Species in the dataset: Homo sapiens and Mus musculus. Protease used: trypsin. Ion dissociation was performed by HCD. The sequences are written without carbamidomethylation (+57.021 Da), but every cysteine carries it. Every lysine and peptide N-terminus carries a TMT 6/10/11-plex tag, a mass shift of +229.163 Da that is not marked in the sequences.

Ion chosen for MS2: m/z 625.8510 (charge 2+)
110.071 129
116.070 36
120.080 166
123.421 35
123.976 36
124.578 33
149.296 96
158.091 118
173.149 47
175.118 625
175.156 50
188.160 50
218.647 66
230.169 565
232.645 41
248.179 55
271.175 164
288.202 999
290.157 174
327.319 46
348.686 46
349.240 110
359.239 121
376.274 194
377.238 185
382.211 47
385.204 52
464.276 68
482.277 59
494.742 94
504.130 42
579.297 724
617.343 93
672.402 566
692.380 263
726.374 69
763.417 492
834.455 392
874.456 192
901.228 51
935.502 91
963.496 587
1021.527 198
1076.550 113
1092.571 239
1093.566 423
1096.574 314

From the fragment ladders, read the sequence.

For precursor m/z 625.8510 and charge 2+: neutral mass 1249.687 Da.

From the C-terminus, the y series, with water plus one proton (19.018) as its origin:
y1 175.118: +156.100 = R
y2 288.202: +113.084 = L/I
y? 672.402: +384.200 = an unresolved gap
y? 874.456: +202.054 = a mass that would fit D + S
Delta (MH+ - last y): 376.24 = F with the terminal +229.16

b ladder from the N-terminus, baseline proton = 1.007:
b1 377.238: +376.231 = F with the terminal +229.16
b3 579.297: +202.059 = a mass that would fit A + M, or D + S
b4 692.380: +113.083 = L/I
b5 763.417: +71.037 = A
b6 834.455: +71.038 = A
b7 963.496: +129.041 = E
Step from the last b ion to MH+ less water: 269.19 = a mass that would fit L/I + R

Sequence with mass gaps: F[202.059 Da]LAAELR. Read L as L or I.

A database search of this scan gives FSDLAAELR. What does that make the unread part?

202.059 = SD (calculated 202.059)
Total: 1249.687 Da calculated, 1249.687 Da from the precursor.

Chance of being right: 99%
Annotated peaks: {"immonium F": 120.080, "y1-NH3": 158.091, "y1": 175.118, "tag ion": 230.169, "y2-NH3": 271.175, "y2": 288.202, "a1": 349.240, "b1": 377.238, "int LAAE": 385.204, "b3": 579.297, "y6": 672.402, "b4": 692.380, "b5": 763.417, "b6": 834.455, "y8": 874.456, "a7": 935.502, "b7": 963.496}